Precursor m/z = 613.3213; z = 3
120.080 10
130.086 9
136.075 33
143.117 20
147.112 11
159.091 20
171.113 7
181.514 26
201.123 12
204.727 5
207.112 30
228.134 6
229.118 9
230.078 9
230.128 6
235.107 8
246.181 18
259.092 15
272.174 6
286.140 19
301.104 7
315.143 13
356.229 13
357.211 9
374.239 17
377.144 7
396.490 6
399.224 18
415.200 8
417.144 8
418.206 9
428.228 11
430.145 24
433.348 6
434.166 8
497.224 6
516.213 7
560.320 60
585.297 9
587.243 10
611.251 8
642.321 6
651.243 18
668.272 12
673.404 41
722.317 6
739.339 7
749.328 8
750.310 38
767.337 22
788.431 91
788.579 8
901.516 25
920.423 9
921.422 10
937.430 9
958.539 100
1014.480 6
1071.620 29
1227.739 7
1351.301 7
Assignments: 147.11 [y1 +K] | 246.18 [y2 +V] | 374.24 [y3 +Q] | 560.32 [y4 +W] | 673.40 [y5 +L] | 788.43 [y6 +D] | 901.52 [y7 +L] | 958.54 [y8 +G] | 1071.62 [y9 +L] | 235.11 [b2 +AY] | 611.25 [b5 +DNF] | 668.27 [b6 +G] | 767.34 [b7 +V] | 937.43 [b9 +LG] | 130.09 [y1-NH3] | 356.23 [y3-H2O] | 357.21 [y3-NH3] | 651.24 [b6-NH3] | 749.33 [b7-H2O] | 750.31 [b7-NH3] | 920.42 [b9-NH3] | 207.11 [a2] | 739.34 [a7] | 143.12 [internal LG-CO] | 171.11 [internal LG] | 201.12 [internal LD-CO] | 228.13 [internal QV] | 229.12 [internal LD] | 230.08 [internal DN] | 286.14 [internal GLD] | 315.14 [internal WQ] | 377.14 [internal DNF] | 399.22 [internal LGLD] | 415.20 [internal DLW] | 418.21 [internal NFGV] | 428.23 [internal LWQ] | 434.17 [internal DNFG] | 120.08 [Imm-F] | 136.08 [Imm-Y] | 159.09 [Imm-W] | 921.42 [b9-NH3 M+1]
First choice: AYDNFGVLGLDLWQVK (near certain)
Calculated monoisotopic mass: 1836.9410 Da | Precursor error: +0.6 ppm | Matched intensity: 82% | Bond coverage: 12 of 15 | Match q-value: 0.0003 | Source protein: Calreticulin (CALR, P27797) | Position in protein: 307-322 | Species: Homo sapiens | Specificity: one end was not made by the enzyme | Order not fixed by the main ion series: A1-Y2, D3-F5

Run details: Origin (species): Homo sapiens. Sample conditions: strain: HEK293T; material: cells; genotype: overexpression of FLAG-tagged LARS; extract: anti-FLAG affinity purification, in-gel digest of LARS band. The protein sample was treated with trypsin for digestion. Acquisition instrument: Orbitrap Eclipse.